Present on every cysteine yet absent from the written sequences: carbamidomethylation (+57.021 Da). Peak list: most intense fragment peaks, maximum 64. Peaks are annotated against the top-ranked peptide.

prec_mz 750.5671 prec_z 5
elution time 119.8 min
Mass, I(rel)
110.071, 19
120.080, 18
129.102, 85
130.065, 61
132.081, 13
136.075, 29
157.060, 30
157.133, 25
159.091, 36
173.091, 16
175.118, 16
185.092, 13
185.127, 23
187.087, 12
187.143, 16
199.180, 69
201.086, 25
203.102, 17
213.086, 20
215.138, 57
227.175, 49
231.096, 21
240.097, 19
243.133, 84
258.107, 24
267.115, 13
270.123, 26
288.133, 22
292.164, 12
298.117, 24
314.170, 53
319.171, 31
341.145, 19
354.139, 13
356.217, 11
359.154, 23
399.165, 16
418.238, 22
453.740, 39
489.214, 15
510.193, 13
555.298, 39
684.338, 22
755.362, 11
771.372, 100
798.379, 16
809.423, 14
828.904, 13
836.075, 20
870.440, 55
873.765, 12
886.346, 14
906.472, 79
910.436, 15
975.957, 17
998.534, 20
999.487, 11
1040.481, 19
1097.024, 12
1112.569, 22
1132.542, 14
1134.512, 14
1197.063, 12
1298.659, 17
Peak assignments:
175.118 → y1 +R
319.171 → y3 +GS
418.238 → y4 +V
555.298 → y5 +H
684.338 → y6 +E
771.372 → y7 +S
870.440 → y8 +V
998.534 → y9 +K
1112.569 → y10 +N
1298.659 → y11 +W
828.904 → y14^2 +KDD
910.436 → y15^2 +Y
975.957 → y16^2 +M
1040.481 → y17^2 +E
1097.024 → y18^2 +L
1132.542 → y19^2 +A
755.362 → y19^3
1197.063 → y20^2 +E
798.379 → y20^3
836.075 → y21^3 +L
873.765 → y22^3 +L
298.117 → b2-18
399.165 → b3-18
886.346 → b7-18
288.133 → a2
314.170 → int(LEA)
341.145 → int(TEQ-18)
354.139 → int(SEH)
356.217 → int(LLE)
359.154 → int(TEQ)
110.071 → H immonium
136.075 → Y immonium
159.091 → W immonium
Suggested sequence: EWTEQETLLLLEALEMYKDDWNKVSEHVGSR
ID confidence: high
PTMs: none | Monoisotopic mass: 3747.8090 Da | Precursor error: -2.6 ppm | Share of listed intensity explained: 46% | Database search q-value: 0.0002 | Neutral mass: 3747.799 Da

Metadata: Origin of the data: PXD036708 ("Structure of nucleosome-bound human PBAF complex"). The sample material stems from Homo sapiens. PBAF (expressed in Expi293F cells) mixed 1:1 with acetylated nucleosome plus ADP-BeF3, cross-linked with DSS, acetone precipitated, reduced, alkylated, trypsin digested, C18 desalted; EASY-nLC, Q Exactive DDA, pLink2 analysis. Sample conditions: strain: Expi293F; material: purified recombinant PBAF complex bound to acetylated nucleosome; treatment: DSS cross-linking with ADP-BeF3. The digestion used trypsin. For these measurements the instrument was Q Exactive and fragmentation was done by HCD.